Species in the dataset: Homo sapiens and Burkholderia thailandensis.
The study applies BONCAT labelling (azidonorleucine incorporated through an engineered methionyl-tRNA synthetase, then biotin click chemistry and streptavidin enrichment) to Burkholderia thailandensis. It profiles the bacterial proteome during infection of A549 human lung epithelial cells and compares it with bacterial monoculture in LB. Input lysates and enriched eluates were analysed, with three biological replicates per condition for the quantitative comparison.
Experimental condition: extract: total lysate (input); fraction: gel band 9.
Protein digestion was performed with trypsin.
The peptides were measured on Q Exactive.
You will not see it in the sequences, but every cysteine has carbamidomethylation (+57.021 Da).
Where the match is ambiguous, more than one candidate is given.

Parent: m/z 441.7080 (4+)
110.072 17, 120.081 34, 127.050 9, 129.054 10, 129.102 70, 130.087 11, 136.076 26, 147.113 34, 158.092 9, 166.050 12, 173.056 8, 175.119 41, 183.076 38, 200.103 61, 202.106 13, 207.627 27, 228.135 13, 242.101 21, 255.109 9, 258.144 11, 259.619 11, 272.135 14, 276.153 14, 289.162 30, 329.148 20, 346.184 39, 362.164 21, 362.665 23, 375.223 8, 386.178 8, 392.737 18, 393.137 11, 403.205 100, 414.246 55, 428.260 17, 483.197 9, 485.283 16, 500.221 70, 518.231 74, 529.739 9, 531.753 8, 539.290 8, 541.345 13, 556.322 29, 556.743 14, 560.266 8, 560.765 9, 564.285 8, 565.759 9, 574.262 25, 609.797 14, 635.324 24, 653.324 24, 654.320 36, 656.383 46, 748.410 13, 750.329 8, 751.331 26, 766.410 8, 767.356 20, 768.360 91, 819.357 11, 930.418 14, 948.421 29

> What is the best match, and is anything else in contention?
- AQEYKHEGFGVDGGNR - 99%

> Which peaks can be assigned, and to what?
110.072,imm(H)
120.081,imm(F)
136.076,imm(Y)
158.092,y1-NH3
173.056,int(DG)
175.119,y1
183.076,b2-NH3
200.103,b2
202.106,y4++
259.619,y5++
272.135,y2-NH3
289.162,y2
329.148,b3
346.184,y3
386.178,y4-NH3
403.205,y4
500.221,y5-H2O
518.231,y5
574.262,b10++